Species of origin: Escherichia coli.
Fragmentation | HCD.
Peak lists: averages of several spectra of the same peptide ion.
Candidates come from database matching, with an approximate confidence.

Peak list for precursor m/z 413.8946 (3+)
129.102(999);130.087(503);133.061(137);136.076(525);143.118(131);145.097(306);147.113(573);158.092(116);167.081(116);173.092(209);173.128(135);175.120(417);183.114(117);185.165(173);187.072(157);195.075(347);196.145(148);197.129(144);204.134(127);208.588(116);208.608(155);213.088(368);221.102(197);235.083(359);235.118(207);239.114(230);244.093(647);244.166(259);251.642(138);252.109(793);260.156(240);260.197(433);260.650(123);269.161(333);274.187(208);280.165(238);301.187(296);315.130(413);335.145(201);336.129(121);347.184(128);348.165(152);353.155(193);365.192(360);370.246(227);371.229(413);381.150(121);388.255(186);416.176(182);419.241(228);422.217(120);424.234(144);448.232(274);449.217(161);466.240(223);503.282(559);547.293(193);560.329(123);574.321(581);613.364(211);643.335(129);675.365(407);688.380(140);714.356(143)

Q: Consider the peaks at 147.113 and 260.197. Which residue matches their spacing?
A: Gap: 113.084 | Match: leucine or isoleucine (L/I) | Residue mass: 113.084

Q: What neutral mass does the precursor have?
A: Using (m/z − 1.00728) × 3, the mass is 1238.662 Da.

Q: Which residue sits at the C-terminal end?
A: Lysine [K].

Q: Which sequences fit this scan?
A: LNHTVTADQLK
How sure: 0.99
Runners-up: none

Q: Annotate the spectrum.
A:
129.10  y1-18
130.09  y1-17
147.11  y1
260.20  y2
315.13  ADQ internal
335.15  NHT-18 internal
347.18  b3-18
348.17  b3-17
353.16  NHT internal
365.19  b3
370.25  y3-18
371.23  y3-17
388.26  y3
416.18  TADQ internal
448.23  b4-18
449.22  b4-17
466.24  b4
503.28  y4
547.29  b10^2
574.32  y5
675.37  y6

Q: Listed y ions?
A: y1, y2, y3, y4, y5 and y6.

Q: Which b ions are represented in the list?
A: b3, b4 and b10.